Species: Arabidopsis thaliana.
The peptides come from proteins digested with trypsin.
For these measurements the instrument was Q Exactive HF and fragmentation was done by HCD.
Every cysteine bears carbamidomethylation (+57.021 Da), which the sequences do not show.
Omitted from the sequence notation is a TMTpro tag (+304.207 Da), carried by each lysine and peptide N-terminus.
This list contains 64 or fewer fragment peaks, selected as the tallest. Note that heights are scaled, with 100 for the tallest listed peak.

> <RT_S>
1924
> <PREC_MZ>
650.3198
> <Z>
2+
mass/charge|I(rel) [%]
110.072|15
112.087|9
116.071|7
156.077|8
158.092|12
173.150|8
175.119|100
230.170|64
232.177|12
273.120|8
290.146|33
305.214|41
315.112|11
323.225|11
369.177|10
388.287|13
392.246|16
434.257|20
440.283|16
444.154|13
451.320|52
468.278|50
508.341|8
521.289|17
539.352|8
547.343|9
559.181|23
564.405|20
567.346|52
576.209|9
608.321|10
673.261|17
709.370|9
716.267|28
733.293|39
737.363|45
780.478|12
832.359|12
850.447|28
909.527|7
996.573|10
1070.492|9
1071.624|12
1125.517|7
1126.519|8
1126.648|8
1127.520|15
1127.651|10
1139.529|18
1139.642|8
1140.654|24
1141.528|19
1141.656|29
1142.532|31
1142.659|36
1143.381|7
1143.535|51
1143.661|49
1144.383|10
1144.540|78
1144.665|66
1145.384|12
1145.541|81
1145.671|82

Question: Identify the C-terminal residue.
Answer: Residue: arginine (R).

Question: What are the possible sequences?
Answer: YVPGCEDR (95%)

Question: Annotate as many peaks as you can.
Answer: 112.087 imm R-NH3; 158.092 y1-NH3; 175.119 y1; 273.120 y2-NH3; 290.146 y2; 305.214 tag ion; 315.112 internal PGC; 440.283 a1; 444.154 internal PGCE; 468.278 b1; 539.352 a2; 559.181 internal PGCED; 567.346 b2; 716.267 y6-NH3; 733.293 y6; 832.359 y7; 1125.517 b7; 1126.519 b7 iso1

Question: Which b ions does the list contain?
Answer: b1, b2 and b7.